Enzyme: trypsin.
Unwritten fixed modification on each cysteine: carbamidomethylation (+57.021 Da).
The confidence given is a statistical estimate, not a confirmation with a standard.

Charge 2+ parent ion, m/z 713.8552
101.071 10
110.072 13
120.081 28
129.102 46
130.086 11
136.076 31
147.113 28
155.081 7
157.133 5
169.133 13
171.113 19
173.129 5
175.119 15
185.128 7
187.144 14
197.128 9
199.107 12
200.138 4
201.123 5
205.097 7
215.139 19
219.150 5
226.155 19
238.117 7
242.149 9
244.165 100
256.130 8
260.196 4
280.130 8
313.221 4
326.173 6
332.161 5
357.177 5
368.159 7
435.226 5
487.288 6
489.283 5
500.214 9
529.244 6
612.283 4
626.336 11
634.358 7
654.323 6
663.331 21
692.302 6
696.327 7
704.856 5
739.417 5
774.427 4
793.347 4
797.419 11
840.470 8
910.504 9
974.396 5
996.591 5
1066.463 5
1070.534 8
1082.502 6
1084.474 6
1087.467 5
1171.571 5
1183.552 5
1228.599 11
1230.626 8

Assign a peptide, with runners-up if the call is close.
TPGTCLYFSGVPK
Conf.: confident

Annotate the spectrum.
120.081: immonium F
129.102: y1-H2O
130.086: y1-NH3
136.076: immonium Y
147.113: y1
155.081: int PG
169.133: int VP-CO
171.113: a2
197.128: int VP
199.107: b2
226.155: y2-H2O
238.117: b3-H2O
244.165: y2
256.130: b3
357.177: b4
487.288: y5
529.244: int PGTCL
612.283: b6-H2O
634.358: y6
654.323: y12-H2O++
663.331: y12++
692.302: int PGTCLY
704.856: precursor-H2O++
793.347: b7
797.419: y7
910.504: y8
1066.463: b10-H2O
1070.534: y9
1084.474: b10
1171.571: y10
1183.552: b11
1228.599: y11

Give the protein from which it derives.
Insulin-like growth factor-binding protein 3 receptor (Tmem219, Q9D123), residues 137 to 149.